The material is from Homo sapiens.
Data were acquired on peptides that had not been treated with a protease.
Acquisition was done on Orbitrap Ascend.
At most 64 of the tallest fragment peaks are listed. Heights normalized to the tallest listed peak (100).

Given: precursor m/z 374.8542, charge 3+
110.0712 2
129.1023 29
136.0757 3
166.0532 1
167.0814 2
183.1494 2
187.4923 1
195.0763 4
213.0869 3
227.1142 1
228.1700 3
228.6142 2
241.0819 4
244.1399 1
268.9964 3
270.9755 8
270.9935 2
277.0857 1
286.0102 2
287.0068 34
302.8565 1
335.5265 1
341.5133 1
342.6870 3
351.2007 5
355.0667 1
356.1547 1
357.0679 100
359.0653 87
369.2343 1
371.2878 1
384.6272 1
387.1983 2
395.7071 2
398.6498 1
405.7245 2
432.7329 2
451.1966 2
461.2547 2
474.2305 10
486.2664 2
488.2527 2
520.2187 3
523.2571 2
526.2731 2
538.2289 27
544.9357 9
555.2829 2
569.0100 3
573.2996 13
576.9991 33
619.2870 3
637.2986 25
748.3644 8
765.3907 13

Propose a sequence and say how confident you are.
EEVKVSREM[Oxidation] (0.99)

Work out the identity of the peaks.
166.0532: y1, 241.0819: b2-H2O, 277.0857: y2-H2O, 387.1983: y3-CH4SO, 405.7245: b7-H2O++, 432.7329: y7++, 451.1966: y3, 474.2305: y4-CH4SO, 488.2527: y8-H2O++, 520.2187: y4-H2O, 538.2289: y4, 573.2996: y5-CH4SO, 619.2870: y5-H2O, 637.2986: y5, 748.3644: y6-NH3, 765.3907: y6

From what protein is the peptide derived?
T-complex protein 1 subunit zeta (CCT6A, P40227), residues 135 to 143.

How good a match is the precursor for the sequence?
The calculated value is m/z 374.8535, and the resulting error is +1.9 ppm.